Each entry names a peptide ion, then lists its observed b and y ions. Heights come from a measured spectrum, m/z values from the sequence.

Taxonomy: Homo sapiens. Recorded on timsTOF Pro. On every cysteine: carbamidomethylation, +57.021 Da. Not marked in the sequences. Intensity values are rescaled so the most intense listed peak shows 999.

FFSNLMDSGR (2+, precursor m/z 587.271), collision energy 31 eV
• "879.40","999" = y8
• "792.37","491" = y7
• "678.32","438" = y6
• "565.24","389" = y5
• "434.20","271" = y4
• "295.14","256" = b2
• "496.22","252" = b4
• "1026.47","239" = y9
• "319.17","199" = y3
• "740.34","199" = b6
• "382.18","196" = b3
• "609.30","156" = b5

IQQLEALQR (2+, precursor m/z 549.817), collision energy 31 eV
• "303.18","999" = y2
• "857.48","742" = y7
• "616.34","614" = y5
• "487.30","566" = y4
• "242.15","320" = b2
• "729.43","320" = y6
• "370.21","299" = b3
• "985.54","203" = y8

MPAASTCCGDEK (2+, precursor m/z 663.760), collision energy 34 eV
• "448.20","999" = y4
• "956.34","877" = y8
• "559.25","643" = b6
• "608.23","576" = y5
• "371.17","570" = b4
• "391.18","509" = y3
• "458.21","447" = b5
• "869.31","374" = y7
• "1027.38","319" = y9
• "1195.47","319" = y11
• "719.29","300" = b7
• "1098.42","165" = y10
• "300.14","135" = b3
• "768.27","135" = y6

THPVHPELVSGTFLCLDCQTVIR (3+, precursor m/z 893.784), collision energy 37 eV
• "582.78","999" = y9^2
• "1164.55","897" = y9
• "456.24","831" = b8^2
• "791.89","820" = y13^2
• "387.27","805" = y3
• "639.32","805" = y10^2
• "505.77","790" = b9^2
• "572.29","759" = b5
• "399.70","668" = b7^2
• "435.24","668" = b4
• "776.41","586" = y6
• "758.40","560" = b14^2
• "838.42","550" = b15^2
• "701.86","540" = b13^2
• "763.38","535" = y12^2
• "911.47","535" = b8
• "502.76","500" = y8^2
• "628.33","464" = b12^2
• "1221.12","449" = y21^2
• "239.11","443" = b2
• "891.44","443" = y7
• "488.32","423" = y4
• "941.48","418" = y16^2
• "1154.60","408" = b11
• "894.96","403" = b16^2
• "1004.52","403" = y8
• "1172.59","372" = y20^2
• "1010.54","362" = b9
• "1147.04","357" = b20^2
• "1196.57","336" = b21^2
• "712.85","316" = y11^2
• "549.29","275" = b10^2
• "798.39","270" = b7
• "1097.57","265" = b10
• "952.47","240" = b17^2
• "1525.75","240" = y12
• "1253.12","229" = b22^2
• "616.38","189" = y5
• "1277.63","127" = y10
• "1255.64","71" = b12

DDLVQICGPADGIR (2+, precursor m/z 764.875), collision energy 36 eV
• "958.48","999" = y9
• "628.34","737" = y6
• "345.22","720" = y3
• "845.39","696" = y8
• "443.21","631" = b4
• "684.36","590" = b6
• "685.36","508" = y7
• "1086.54","491" = y10
• "1069.50","246" = b10
• "571.27","237" = b5

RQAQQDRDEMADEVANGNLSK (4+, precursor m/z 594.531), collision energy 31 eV
• "787.34","999" = b13^2
• "722.82","467" = b12^2
• "632.34","295" = y6
• "703.37","287" = y7
• "347.23","214" = y3
• "872.39","205" = b15^2
• "629.78","185" = b10^2
• "665.30","177" = b11^2
• "836.87","167" = b14^2
• "518.29","163" = y5
• "802.44","151" = y8
• "461.27","120" = y4
• "234.14","115" = y2
• "946.43","110" = y17^2
• "612.32","108" = b5
• "931.48","38" = y9

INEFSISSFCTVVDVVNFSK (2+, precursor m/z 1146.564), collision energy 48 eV
• "704.36","999" = b6
• "234.14","938" = y2
• "495.26","876" = y4
• "591.28","730" = b5
• "357.18","546" = b3
• "791.39","530" = b7
• "693.39","515" = y6
• "808.42","515" = y7
• "1185.52","492" = b10
• "1414.70","476" = y12
• "504.25","461" = b4
• "1107.60","453" = y10
• "594.32","384" = y5
• "907.49","323" = y8
• "1267.64","207" = y11
• "1588.77","69" = y14